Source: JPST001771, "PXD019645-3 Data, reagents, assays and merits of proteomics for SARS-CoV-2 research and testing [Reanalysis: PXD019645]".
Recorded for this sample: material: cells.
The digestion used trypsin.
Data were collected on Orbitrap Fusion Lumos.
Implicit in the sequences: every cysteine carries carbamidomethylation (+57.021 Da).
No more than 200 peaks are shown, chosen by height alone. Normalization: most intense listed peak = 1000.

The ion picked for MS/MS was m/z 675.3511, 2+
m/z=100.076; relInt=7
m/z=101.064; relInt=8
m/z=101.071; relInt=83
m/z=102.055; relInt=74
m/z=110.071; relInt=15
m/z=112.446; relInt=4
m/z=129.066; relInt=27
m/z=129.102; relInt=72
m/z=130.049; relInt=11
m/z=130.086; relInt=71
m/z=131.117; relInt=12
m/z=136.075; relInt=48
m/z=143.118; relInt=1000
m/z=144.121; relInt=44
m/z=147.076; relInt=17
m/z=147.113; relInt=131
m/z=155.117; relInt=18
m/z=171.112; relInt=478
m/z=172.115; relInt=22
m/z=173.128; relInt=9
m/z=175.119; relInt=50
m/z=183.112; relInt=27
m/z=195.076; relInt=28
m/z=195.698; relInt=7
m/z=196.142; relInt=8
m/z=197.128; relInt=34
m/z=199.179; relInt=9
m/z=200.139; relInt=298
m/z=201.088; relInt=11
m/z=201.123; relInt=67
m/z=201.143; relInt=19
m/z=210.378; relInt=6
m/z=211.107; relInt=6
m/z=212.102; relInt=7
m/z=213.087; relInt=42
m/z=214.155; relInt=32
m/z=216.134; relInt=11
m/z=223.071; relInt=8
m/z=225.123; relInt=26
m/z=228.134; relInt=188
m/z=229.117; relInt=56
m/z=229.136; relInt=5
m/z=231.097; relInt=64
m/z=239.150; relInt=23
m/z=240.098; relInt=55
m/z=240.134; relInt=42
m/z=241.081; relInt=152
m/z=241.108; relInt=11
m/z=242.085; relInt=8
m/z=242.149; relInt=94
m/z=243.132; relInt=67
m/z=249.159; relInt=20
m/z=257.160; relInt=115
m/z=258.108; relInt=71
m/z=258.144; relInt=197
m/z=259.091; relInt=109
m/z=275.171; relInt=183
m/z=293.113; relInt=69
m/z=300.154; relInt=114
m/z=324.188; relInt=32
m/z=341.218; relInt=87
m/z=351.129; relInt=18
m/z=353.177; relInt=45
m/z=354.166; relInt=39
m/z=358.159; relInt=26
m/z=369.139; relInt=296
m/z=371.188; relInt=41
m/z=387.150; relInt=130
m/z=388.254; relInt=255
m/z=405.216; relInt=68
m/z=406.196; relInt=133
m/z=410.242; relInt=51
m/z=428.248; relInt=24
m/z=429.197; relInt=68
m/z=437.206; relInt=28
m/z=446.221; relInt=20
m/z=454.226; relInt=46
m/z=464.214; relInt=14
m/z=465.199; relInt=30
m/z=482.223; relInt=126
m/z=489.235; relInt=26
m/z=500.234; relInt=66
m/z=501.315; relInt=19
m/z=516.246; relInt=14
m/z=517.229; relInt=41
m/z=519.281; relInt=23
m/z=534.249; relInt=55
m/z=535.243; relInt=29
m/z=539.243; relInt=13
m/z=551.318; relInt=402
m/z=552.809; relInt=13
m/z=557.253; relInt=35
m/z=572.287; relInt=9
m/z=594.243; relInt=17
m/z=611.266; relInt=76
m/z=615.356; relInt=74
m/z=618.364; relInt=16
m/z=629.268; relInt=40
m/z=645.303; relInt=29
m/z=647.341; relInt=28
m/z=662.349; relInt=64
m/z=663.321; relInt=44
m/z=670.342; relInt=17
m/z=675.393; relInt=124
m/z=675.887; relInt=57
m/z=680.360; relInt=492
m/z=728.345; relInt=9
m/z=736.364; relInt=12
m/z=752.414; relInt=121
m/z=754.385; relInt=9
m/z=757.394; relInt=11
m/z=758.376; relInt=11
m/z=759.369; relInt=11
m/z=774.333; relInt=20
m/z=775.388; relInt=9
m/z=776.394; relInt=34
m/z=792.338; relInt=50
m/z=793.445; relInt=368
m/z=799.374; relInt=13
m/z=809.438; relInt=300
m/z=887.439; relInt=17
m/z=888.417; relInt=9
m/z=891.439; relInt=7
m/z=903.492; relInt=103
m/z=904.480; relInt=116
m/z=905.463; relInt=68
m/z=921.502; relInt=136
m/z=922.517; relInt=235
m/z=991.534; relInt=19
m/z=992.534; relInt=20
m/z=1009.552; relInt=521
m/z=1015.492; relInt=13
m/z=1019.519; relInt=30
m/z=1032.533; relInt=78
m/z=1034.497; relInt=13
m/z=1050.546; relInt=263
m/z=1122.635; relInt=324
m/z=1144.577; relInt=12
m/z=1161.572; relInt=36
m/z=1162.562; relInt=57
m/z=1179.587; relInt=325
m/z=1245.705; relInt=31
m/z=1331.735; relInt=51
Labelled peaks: 147.11 y(1)+, 275.17 y(2)+, 388.25 y(3)+, 551.32 y(4)+, 680.36 y(5)+, 793.45 y(6)+, 921.50 y(7)+, 1050.55 y(8)+, 1179.59 y(9)+, 171.11 b(2)+, 300.15 b(3)+, 429.20 b(4)+, 557.25 b(5)+, 670.34 b(6)+, 799.37 b(7)+, 129.10 y(1)-H2O+, 130.09 y(1)-NH3+, 257.16 y(2)-H2O+, 258.14 y(2)-NH3+, 662.35 y(5)-H2O+, 903.49 y(7)-H2O+, 904.48 y(7)-NH3+, 1032.53 y(8)-H2O+, 1161.57 y(9)-H2O+, 1162.56 y(9)-NH3+, 539.24 b(5)-H2O+, 143.12 a(2)+, 201.12 int. VE-CO, 211.11 int. VE-H2O, 214.16 int. QI-CO, 225.12 int. IE-H2O, 229.12 int. VE, 231.10 int. EE-CO, 240.10 int. EQ-H2O, 241.08 int. EE-H2O, 242.15 int. QI, 243.13 int. IE, 258.11 int. EQ, 259.09 int. EE, 293.11 int. EY, 358.16 int. VEE, 369.14 int. EEQ-H2O, 387.15 int. EEQ, 406.20 int. IEY, 500.23 int. EEQI, 519.28 int. IEYL, 101.07 imm. Q, 102.06 imm. E, 136.08 imm. Y, 144.12 a(2)+ 13C, 172.12 b(2)+ 13C, 242.09 int. EE-H2O 13C
Top hit: AVEEQIEYLQK (99%)
Precursor mass error: +0.1 ppm
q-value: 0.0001
Measured neutral mass: 1348.688 Da